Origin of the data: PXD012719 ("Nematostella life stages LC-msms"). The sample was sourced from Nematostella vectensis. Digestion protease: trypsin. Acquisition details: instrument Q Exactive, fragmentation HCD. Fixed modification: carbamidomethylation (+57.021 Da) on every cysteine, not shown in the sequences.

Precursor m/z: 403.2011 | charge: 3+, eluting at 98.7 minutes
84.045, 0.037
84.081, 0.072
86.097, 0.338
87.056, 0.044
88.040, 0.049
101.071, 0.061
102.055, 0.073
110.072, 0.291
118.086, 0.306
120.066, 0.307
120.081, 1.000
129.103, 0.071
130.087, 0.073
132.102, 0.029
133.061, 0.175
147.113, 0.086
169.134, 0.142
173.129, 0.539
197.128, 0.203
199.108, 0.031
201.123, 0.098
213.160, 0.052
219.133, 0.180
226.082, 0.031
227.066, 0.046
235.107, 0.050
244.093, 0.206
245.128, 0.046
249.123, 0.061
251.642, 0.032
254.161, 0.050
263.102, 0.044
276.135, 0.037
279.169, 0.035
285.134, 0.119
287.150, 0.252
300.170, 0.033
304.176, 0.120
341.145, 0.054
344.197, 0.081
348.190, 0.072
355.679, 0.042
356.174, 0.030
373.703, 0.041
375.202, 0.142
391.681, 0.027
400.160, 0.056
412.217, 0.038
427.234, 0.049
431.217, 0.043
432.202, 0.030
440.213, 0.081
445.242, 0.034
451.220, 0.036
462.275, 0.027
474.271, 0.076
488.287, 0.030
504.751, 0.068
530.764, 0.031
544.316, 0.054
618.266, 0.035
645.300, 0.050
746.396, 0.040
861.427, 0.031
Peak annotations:
ion	m/z
y1	132.102
y2	279.169
y8++	530.764
b2	304.176
b5	645.300
b2-NH3	287.150
int DFH	400.160
int FHF	432.202
immonium E-H2O	84.045
immonium L/I	86.097
immonium D	88.040
immonium E	102.055
immonium H	110.072
immonium F	120.081
First choice: FRPEDFHFL [70%]; something else [30%]